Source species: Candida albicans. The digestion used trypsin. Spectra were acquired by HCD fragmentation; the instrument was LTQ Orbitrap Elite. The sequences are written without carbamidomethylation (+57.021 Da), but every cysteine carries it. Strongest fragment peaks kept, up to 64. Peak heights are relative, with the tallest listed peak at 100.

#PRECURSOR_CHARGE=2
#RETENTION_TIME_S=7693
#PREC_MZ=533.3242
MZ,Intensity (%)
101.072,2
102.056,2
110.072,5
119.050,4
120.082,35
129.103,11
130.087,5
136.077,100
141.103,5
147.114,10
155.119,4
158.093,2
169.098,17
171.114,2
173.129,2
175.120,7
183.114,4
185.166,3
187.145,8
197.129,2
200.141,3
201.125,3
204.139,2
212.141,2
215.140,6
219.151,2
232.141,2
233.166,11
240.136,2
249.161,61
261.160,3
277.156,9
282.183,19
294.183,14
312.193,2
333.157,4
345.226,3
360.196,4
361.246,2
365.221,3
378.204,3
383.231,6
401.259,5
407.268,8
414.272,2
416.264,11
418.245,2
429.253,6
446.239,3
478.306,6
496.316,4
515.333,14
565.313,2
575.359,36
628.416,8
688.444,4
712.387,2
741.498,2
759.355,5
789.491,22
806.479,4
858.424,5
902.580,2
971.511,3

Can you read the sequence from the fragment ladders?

The 2+ precursor ion, m/z 533.3242, has neutral mass 1064.634 Da.

In the y series, reading runs from the C-terminus and begins at water plus a proton (19.018):
y1 147.114: +128.096 = K
y2 294.183: +147.069 = F
y3 407.268: +113.085 = L/I
y4 478.306: +71.038 = A
y5 575.359: +97.053 = P
y6 688.444: +113.085 = L/I
y7 789.491: +101.047 = T
y8 902.580: +113.089 = L/I
Taking the last y ion from MH+ leaves 163.06 = Y

From the N-terminus, the b series, with one proton (1.007) as its origin:
b2 277.156: +276.149 = a mass that would fit L/I + Y
b3 378.204: +101.048 = T

The peptide matched here is YITLPALFK; its mass is calculated as 1064.627 Da. Caveat: nothing in these steps tells L from I.

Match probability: 99%
Assigned peaks: 120.082 imm(F); 129.103 y1-H2O; 130.087 y1-NH3; 136.077 imm(Y); 141.103 internal-PA-CO; 147.114 y1; 169.098 internal-PA; 187.145 internal-IT-CO; 197.129 internal-IT-H2O; 215.140 internal-IT; 233.166 internal-LF-CO; 249.161 a2; 261.160 internal-LF; 277.156 b2; 282.183 internal-LPA; 294.183 y2; 312.193 internal-TLP; 360.196 b3-H2O; 378.204 b3; 383.231 internal-TLPA; 407.268 y3; 429.253 internal-PALF; 478.306 y4; 575.359 y5; 688.444 y6; 789.491 y7; 902.580 y8